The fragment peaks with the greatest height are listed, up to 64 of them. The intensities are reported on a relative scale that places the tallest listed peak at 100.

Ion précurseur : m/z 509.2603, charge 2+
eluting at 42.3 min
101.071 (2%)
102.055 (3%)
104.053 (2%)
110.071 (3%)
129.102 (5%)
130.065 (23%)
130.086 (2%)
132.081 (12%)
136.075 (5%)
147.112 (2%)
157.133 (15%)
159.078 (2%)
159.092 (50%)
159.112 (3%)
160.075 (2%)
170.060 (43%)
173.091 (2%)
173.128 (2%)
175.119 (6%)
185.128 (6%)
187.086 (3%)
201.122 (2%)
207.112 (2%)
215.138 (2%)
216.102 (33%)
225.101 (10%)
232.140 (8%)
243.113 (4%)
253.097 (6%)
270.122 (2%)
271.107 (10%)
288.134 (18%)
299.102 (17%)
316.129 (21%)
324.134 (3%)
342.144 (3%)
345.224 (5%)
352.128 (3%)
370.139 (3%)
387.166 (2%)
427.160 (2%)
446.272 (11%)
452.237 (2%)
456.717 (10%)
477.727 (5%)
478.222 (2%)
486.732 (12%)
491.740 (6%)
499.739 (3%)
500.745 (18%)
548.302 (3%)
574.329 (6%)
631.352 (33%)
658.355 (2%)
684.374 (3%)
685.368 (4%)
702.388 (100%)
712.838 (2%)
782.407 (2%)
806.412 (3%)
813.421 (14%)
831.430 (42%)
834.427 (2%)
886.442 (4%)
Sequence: WEAGQTLGR
P(correct): 99%
Mods: none
Theoretical neutral mass: 1016.5039 Da
Share of listed intensity explained: 54%
Bonds covered: 8 of 8
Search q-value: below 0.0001
Source protein: Peptidase M1 leukotriene A4 hydrolase/aminopeptidase C-terminal domain-containing protein (AXG93_3102s1340, A0A176W8A8)
Organism: Marchantia polymorpha
Neutral mass: 1016.506 Da
Annotation:
101.071 → Q immonium
102.055 → E immonium
159.092 → W immonium
175.119 → y1
215.138 → int(TL)
232.140 → y2
288.134 → a2
316.129 → b2
345.224 → y3
387.166 → b3
446.272 → y4
500.745 → p-NH3^2
574.329 → y5
631.352 → y6
684.374 → y7-H2O
685.368 → y7-NH3
702.388 → y7
813.421 → y8-H2O
831.430 → y8

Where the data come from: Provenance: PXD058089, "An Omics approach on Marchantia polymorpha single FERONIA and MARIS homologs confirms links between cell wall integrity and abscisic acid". Material from Marchantia polymorpha was analysed. Sample details: run type: fraction series; material: thallus with rhizoids; pooled conditions: Tak-1, Tak-2, Mpfer-1, Mpmri-1; extract: strong cation exchange fractionation; fraction: SCX fraction 8. Protease for the digest: trypsin. Measured on Q Exactive Plus (HCD).